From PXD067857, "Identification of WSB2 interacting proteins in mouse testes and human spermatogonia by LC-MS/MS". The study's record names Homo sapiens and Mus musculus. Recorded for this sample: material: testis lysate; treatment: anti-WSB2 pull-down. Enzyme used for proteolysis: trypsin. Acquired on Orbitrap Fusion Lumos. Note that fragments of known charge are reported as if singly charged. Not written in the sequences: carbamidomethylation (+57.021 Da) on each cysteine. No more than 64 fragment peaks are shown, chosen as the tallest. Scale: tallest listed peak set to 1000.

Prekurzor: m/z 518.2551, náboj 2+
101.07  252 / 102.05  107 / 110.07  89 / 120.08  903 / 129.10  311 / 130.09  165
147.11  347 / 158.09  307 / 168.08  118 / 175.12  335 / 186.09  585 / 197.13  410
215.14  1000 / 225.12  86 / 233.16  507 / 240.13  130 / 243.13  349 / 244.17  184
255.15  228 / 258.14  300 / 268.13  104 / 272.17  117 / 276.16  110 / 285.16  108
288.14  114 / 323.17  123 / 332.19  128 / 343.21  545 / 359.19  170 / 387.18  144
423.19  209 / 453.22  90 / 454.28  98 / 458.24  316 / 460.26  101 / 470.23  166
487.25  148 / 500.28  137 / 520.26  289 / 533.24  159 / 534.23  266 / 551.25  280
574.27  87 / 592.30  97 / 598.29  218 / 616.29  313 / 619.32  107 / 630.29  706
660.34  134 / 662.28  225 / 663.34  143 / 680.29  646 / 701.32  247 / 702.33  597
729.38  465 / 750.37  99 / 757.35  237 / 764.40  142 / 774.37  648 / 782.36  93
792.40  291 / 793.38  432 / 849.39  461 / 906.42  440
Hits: {"ELLEQM[Oxidation]EK": 0.99}
Modifications: oxidation on M6
Calculated mass: 1034.4954 Da
Precursor mass error: +0.2 ppm
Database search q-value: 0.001
Observed mass: 1034.496 Da
Order not fixed by the main ion series: E1-L2
Labelled peaks:
| m/z | ion |
|---|---|
| 101.07 | immonium Q |
| 102.05 | a1 |
| 129.10 | y1-H2O |
| 130.09 | y1-NH3 |
| 147.11 | y1 |
| 215.14 | a2 |
| 225.12 | b2-H2O |
| 243.13 | b2 |
| 258.14 | y2-H2O |
| 276.16 | y2 |
| 423.19 | y3 |
| 487.25 | y4-CH4SO |
| 533.24 | y4-H2O |
| 534.23 | y4-NH3 |
| 551.25 | y4 |
| 616.29 | y5-CH4SO |
| 662.28 | y5-H2O |
| 680.29 | y5 |
| 729.38 | y6-CH4SO |
| 793.38 | y6 |